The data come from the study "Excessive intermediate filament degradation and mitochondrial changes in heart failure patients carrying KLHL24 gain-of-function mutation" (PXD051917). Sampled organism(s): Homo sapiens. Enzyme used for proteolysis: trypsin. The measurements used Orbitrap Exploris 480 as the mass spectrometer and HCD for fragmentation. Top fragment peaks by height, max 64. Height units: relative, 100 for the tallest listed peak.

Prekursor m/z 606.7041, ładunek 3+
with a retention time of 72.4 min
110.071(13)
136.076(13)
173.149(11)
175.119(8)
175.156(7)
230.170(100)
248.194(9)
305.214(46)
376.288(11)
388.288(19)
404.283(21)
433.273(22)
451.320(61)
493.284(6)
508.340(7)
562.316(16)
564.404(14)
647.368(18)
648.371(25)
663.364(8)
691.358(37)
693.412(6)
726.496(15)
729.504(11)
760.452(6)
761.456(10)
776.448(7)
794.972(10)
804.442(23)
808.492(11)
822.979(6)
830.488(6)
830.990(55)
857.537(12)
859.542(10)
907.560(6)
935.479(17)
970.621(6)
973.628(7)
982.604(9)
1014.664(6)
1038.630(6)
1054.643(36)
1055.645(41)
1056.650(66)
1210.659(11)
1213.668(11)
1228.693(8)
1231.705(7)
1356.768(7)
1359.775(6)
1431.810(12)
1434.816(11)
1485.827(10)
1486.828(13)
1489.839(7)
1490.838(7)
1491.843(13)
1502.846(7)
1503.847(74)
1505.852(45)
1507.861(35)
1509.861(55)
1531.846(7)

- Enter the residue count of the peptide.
  It has 7 residues.

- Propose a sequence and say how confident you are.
    (tmtpro)-QEEIMK(tmtpro)K(tmtpro) (very strong, 99%)

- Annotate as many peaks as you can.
  intact tag 305.214 | b1 433.273 | y1 451.320 | b2 562.316 | a3 663.364 | b3 691.358 | a4 776.448 | b4 804.442 | b5 935.479 | y3 1014.664

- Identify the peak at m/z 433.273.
  m/z 433.273 = b1; the first residue (Q), charge 1+.

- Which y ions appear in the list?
  y1 and y3.